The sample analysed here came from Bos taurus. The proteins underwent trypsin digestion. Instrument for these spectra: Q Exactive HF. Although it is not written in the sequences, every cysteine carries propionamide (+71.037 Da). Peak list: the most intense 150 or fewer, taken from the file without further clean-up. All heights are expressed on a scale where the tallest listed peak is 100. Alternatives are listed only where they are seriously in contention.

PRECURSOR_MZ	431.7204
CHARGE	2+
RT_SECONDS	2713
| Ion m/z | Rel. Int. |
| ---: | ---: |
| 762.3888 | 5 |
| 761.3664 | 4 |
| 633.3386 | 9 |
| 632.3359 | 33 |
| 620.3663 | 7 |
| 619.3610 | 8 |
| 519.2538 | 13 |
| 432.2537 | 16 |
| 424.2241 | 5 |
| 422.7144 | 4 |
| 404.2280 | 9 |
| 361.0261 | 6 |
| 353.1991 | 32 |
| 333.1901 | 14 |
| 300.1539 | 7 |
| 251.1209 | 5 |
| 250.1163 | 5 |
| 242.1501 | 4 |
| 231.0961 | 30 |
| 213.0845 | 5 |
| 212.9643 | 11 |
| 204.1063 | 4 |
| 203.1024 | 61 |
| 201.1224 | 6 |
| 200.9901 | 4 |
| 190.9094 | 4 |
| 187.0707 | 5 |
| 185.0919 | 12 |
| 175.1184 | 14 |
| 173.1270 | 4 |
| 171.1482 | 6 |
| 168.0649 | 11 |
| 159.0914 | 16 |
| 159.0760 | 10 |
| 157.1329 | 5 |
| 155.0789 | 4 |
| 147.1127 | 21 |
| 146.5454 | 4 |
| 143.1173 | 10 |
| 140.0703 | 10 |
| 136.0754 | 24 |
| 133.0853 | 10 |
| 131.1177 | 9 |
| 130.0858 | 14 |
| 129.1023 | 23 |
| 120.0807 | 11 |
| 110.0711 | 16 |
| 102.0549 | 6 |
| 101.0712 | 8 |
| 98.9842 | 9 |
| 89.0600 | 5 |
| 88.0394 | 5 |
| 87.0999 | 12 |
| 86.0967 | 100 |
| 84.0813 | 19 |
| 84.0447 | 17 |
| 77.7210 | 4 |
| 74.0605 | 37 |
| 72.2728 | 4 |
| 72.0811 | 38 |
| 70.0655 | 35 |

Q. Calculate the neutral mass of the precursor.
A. 861.426 Da, which is the difference m/z − 1.00728 multiplied by 2.

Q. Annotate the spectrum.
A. 147.1127 = y1 | 333.1901 = y2 | 404.2280 = y3 | 519.2538 = y4 | 632.3359 = y5 | 231.0961 = b2 | 129.1023 = y1-H2O | 130.0858 = y1-NH3 | 213.0845 = b2-H2O | 74.0605 = a1 | 203.1024 = a2 | 422.7144 = precursor-H2O^2 | 159.0760 = internal DA-CO | 187.0707 = internal DA | 300.1539 = internal LDA | 84.0447 = Imm-E-H2O | 84.0813 = Imm-K-NH3 | 86.0967 = Imm-L/I | 88.0394 = Imm-D | 102.0549 = Imm-E | 159.0914 = Imm-W | 87.0999 = Imm-L/I isotope | 204.1063 = a2 isotope | 633.3386 = y5 isotope

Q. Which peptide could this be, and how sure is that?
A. TELDAWK
Confidence in the match: almost certain

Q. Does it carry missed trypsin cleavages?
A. No missed cleavages.

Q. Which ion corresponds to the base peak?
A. For m/z 86.0967, the assignment is Imm-L/I: the immonium ion of leucine or isoleucine.